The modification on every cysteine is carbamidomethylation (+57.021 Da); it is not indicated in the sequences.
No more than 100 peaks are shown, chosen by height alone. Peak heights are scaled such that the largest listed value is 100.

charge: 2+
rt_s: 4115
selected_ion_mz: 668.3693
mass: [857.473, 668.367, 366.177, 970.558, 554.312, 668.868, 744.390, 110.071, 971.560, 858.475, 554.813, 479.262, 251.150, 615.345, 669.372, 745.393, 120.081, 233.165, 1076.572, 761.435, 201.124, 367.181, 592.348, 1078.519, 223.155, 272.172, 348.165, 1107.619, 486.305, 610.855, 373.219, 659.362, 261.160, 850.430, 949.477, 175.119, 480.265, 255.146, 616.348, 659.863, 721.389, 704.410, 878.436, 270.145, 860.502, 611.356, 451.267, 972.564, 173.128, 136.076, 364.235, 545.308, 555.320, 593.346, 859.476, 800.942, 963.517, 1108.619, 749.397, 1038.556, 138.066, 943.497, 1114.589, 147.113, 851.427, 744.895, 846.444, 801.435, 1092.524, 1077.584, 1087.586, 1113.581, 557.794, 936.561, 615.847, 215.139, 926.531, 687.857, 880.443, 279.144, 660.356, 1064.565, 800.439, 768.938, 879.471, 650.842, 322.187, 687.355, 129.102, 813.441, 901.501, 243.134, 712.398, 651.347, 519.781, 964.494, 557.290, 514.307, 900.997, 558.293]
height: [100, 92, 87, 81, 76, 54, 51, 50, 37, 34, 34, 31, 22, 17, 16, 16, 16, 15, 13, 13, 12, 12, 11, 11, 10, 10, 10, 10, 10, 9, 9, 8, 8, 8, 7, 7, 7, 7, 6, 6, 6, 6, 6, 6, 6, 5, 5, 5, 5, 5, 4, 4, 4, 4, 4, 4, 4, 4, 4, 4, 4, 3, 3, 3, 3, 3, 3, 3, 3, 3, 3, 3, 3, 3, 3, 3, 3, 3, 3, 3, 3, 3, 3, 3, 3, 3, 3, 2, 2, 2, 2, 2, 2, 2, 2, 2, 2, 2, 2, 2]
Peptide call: DLHLLEEITPR
Estimated confidence: near certain, 99%
Modifications: none | Molecular formula: C59H98N16O19 | Monoisotopic mass: 1334.7194 Da | Precursor mass error: +3.5 ppm | Intensity explained: 82% | Backbone bonds with an ion: 10 of 10 | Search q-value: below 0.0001 | From protein: Utrophin (Utrn, E9Q6R7) | Residues: 1007-1017 | Protein's organism: Mus musculus | Neutral mass: 1334.724 Da
Interpreted peaks: y_1 (175.119) | y_2 (272.172) | y_3 (373.219) | y_4 (486.305) | y_5 (615.345) | y_6 (744.390) | y_7 (857.473) | y_8 (970.558) | y_9 (1107.619) | y_9++ (554.312) | y_10++ (610.855) | b_3 (366.177) | b_4 (479.262) | b_5 (592.348) | b_6 (721.389) | b_7 (850.430) | b_8 (963.517) | b_9 (1064.565) | y_2-NH3 (255.146) | y_9-H2O++ (545.308) | b_3-H2O (348.165) | a_2 (201.124) | a_4 (451.267) | parent-H2O++ (659.362) | parent++ (668.367) | internal IT (215.139) | internal LH-CO (223.155) | internal LE (243.134) | internal LH (251.150) | internal LHL (364.235) | Imm-H (110.071) | b_3 isotope (367.181) | b_4 isotope (480.265) | y_9++ isotope (554.813) | y_9++ 2nd isotope (555.320) | b_5 isotope (593.346) | y_10++ isotope (611.356) | y_5 isotope (616.348) | parent-H2O++ isotope (659.863) | parent++ isotope (668.868) | parent++ 2nd isotope (669.372) | y_6 isotope (745.393) | b_7 isotope (851.427) | y_7 isotope (858.475) | y_7 2nd isotope (859.476) | y_8 isotope (971.560) | y_8 2nd isotope (972.564) | y_9 isotope (1108.619)

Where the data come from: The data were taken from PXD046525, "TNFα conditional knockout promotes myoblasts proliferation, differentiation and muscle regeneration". Organism(s): Mus musculus. Nuclear/cytoplasmic protein kit extraction, sonication, acetone precipitation, trypsin digestion, DTT/IAA; nanoLC (EASY-nLC 1200, 25 cm C18, 90 min gradient) on Orbitrap Exploris 480 with FAIMS (-45/-65 V), DDA top-25 HCD. The sample: material: primary myoblasts; genotype: floxed control (Tnf flox); time: 2 days differentiation; extract: nuclear protein fraction. Protease for the digest: trypsin. Instrument and fragmentation method: Orbitrap Exploris 480, HCD.